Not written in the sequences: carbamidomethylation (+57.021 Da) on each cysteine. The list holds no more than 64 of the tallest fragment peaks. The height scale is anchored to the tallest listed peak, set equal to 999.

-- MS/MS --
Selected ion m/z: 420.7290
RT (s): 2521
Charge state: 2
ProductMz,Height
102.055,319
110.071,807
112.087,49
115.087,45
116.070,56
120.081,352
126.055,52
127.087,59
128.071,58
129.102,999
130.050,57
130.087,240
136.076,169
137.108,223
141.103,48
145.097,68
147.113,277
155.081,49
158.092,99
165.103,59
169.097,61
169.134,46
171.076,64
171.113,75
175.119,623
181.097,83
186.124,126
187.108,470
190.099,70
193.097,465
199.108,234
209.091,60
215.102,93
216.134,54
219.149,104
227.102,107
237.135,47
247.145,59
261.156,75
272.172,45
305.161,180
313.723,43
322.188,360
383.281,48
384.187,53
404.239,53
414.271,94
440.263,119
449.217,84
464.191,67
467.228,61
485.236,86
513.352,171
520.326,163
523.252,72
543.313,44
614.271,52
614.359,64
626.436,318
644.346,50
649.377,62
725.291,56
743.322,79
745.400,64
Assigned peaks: 147.113: y1 | 414.271: y4 | 543.313: y5 | 227.102: b2 | 129.102: y1-H2O | 130.087: y1-NH3 | 209.091: b2-H2O | 128.071: a1 | 199.108: a2 | 102.055: immonium E
Rank 1: [Delta:H(2)C(2)]-EAAEGPLK [outside chance, 35%]
Neutral mass: 839.443 Da

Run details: The sample material stems from Bombyx mori. Sample details: material: whole animal; time: pupa, day 3 post-pupation; stage: pupa. The peptides come from proteins digested with trypsin. Spectra were recorded on Orbitrap Exploris 480 using HCD fragmentation.